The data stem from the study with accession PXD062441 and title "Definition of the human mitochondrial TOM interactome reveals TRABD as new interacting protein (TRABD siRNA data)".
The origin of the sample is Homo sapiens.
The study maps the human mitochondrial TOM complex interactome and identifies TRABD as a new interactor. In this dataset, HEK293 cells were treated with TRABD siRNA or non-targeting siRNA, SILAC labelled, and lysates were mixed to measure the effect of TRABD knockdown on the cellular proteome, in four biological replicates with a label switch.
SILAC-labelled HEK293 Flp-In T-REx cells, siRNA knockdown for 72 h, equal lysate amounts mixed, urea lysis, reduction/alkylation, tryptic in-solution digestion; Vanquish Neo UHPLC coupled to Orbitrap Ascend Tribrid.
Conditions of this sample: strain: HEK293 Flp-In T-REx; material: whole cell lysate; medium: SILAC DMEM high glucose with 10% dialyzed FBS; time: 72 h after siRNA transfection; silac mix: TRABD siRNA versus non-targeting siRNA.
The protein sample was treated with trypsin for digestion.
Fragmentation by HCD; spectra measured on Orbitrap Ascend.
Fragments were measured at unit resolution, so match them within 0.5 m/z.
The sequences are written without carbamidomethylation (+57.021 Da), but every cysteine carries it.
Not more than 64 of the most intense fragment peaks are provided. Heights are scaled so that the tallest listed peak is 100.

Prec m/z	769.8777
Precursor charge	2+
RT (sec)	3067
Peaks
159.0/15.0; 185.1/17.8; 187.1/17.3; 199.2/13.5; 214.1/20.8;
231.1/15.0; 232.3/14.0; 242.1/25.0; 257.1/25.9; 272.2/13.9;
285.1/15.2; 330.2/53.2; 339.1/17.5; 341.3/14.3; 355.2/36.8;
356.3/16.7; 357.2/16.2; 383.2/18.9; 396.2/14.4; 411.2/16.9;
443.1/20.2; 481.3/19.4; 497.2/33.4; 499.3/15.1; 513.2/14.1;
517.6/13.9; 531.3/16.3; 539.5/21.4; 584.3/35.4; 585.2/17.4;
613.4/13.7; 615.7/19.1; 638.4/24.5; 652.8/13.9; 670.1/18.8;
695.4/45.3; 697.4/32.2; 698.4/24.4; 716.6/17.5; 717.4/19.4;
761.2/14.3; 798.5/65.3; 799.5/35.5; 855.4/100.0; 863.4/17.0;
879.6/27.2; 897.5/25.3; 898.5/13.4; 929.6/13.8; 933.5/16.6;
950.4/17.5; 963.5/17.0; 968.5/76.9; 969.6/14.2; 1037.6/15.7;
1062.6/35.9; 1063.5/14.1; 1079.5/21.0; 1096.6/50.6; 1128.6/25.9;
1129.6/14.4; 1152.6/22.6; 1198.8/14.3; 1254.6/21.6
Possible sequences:
1. DDVIQICGPADGIR(+10): 0.99
Formula: C57[13C]6H105N15[15N]4O23S
Error: -1.7 ppm
Share of listed intensity explained: 30%
Backbone bonds with an ion: 9 of 13
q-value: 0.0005
Order taken from the database: P9-D11, G12-I13
Peaks accounted for: 185.1 (y1); 231.1 (b2); 330.2 (b3); 355.2 (y3); 443.1 (b4); 638.4 (y6); 695.4 (y7); 855.4 (y8); 968.5 (y9); 969.6 (y9+i); 1096.6 (y10)